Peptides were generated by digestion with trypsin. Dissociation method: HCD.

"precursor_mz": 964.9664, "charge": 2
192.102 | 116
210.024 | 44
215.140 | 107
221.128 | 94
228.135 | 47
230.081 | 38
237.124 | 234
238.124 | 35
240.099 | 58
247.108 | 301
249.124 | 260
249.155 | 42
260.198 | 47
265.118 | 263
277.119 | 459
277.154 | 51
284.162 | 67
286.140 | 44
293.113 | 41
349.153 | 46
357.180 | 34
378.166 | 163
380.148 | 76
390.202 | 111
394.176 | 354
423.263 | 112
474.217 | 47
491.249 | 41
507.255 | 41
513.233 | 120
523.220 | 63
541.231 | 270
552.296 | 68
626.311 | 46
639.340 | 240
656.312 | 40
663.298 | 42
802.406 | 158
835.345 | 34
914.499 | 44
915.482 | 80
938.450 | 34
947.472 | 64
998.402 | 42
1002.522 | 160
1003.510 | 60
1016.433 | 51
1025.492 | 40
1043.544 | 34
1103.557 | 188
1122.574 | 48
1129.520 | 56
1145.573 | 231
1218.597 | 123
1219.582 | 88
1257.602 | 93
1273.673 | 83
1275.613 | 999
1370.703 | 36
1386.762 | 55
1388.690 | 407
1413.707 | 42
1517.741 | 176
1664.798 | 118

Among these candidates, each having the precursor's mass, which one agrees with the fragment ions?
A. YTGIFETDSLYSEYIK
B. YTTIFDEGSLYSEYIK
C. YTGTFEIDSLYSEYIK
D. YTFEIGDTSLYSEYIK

D - YTFEIGDTSLYSEYIK. For the b and y ions, the match counts are 10 for A, 10 for B, 9 for C and 15 for D.

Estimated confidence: near certain
Fragment annotation:
* 1275.613 = y11
* 277.119 = int. FE
* 1388.690 = y12
* 394.176 = b3-H2O
* 247.108 = b2-H2O
* 541.231 = b4
* 265.118 = b2
* 249.124 = int. TF
* 639.340 = y5
* 237.124 = a2
* 1103.557 = y9
* 1517.741 = y13
* 378.166 = int. TFE
* 1002.522 = y8
* 802.406 = y6
* 1218.597 = y10
* 513.233 = a4
* 1664.798 = y14
* 423.263 = y3
* 390.202 = int. FEI
* 221.128 = int. TF-CO
* 1257.602 = y11-H2O
* 915.482 = y7
* 380.148 = int. YSE
* 552.296 = y4
* 523.220 = b4-H2O
* 277.154 = int. LY
* 260.198 = y2
* 286.140 = int. IGD
* 491.249 = int. TFEI
* 293.113 = int. EY
* 1370.703 = y12-H2O